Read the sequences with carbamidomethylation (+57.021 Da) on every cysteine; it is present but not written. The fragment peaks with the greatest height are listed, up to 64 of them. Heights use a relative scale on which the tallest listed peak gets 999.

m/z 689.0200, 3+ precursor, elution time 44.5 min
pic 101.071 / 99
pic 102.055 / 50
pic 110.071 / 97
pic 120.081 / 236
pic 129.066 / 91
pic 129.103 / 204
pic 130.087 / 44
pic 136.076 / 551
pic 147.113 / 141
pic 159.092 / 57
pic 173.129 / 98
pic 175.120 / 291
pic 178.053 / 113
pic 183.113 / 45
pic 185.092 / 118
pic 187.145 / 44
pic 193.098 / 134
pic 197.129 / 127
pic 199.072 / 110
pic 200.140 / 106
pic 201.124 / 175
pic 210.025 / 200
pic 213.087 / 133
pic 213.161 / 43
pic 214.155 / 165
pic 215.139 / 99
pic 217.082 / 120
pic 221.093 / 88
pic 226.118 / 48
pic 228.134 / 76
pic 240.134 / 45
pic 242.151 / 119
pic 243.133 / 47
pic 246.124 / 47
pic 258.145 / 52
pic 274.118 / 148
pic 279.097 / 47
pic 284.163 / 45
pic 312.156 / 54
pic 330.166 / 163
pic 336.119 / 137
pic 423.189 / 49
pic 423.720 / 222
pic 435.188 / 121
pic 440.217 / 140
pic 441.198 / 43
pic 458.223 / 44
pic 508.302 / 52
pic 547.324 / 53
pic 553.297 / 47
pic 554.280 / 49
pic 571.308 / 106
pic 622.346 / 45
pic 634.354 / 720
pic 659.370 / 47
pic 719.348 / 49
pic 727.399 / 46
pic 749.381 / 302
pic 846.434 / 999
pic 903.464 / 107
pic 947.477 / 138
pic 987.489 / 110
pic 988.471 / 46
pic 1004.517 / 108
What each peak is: 175.120: y1 +R, 547.324: y5, 634.354: y6 +S, 749.381: y7 +D, 846.434: y8 +P, 423.720: y8 2+, 947.477: y9 +T, 242.151: b2 +QI, 458.223: b4 +SE, 571.308: b5 +I, 727.399: b7 +VG, 312.156: b3-NH3, 440.217: b4-H2O, 441.198: b4-NH3, 553.297: b5-H2O, 554.280: b5-NH3, 987.489: b9-H2O, 988.471: b9-NH3, 101.071: a1, 214.155: a2, 173.129: int. IS-CO, 183.113: int. IS-H2O, 185.092: int. PD-CO, 187.145: int. LT-CO, 193.098: int. GY-CO, 197.129: int. LT-H2O, 199.072: int. SE-H2O, 201.124: int. IS, 213.087: int. PD, 213.161: int. IV, 215.139: int. LT, 217.082: int. SE, 221.093: int. GY, 243.133: int. EI, 279.097: int. YD, 330.166: int. ISE, 336.119: int. GYD, 435.188: int. VGYD, 102.055: imm. E, 136.076: imm. Y
Candidates: {"QISEIVGYDLTPDSGTTLR": "secure, 99%"}
Monoisotopic mass: 2064.0375 Da | Precursor mass error: +0.3 ppm | Intensity explained: 74% | Order taken from the database: Q1-I2, S3-E4, V6-G7, Y8-L10, G15-L18

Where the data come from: This one is from Homo sapiens. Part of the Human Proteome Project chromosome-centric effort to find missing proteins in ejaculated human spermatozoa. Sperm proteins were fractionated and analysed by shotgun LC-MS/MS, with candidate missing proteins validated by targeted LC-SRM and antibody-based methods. The sample: material: ejaculated spermatozoa. Digestion: trypsin. The fragments were produced by HCD.